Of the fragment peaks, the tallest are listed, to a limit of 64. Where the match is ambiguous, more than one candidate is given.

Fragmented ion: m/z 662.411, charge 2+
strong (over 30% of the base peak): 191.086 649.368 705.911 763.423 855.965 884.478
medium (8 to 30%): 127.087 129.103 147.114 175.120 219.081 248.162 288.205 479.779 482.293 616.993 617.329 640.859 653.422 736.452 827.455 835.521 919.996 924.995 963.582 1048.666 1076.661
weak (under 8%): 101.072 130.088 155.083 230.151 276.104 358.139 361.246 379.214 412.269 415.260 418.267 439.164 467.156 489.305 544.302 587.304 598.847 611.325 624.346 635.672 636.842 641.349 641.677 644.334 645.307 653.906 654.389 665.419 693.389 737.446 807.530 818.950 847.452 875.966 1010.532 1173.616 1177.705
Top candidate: IAARGPVAVQLTK, very high, 99%
Modifications: none | Molecular formula: C59H106N18O16 | Bond coverage: 7 of 12 | Protein's organism: Acididesulfobacillus acetoxydans | Neutral mass: 1322.807 Da | Order taken from the database: I1-R4, G5-V7
Interpreted peaks: 963.582: b10 | 129.103: y1-H2O | 835.521: b9 | 248.162: y2 | 736.452: b8 | 1076.661: b11 | 482.293: b10++ | 147.114: y1 | 1048.666: a11 | 361.246: y3 | 1177.705: b12 | 665.419: b7 | 101.072: immonium Q | 653.906: parent-NH3++ | 489.305: y4 | 418.267: b9++ | 807.530: a9 | 130.088: y1-NH3 | 412.269: b4 | 230.151: y2-H2O

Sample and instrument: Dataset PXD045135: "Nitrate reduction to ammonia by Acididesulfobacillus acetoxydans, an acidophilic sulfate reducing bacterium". Sample origin: Acididesulfobacillus acetoxydans. Experimental condition: strain: DSM 29876; material: cells; medium: anoxic basal medium with glycerol and yeast extract; time: mid-exponential phase; treatment: sulfate as electron acceptor (20 mM sulfate). The digestion used trypsin. Instrument: Orbitrap Exploris 480; fragmentation: HCD.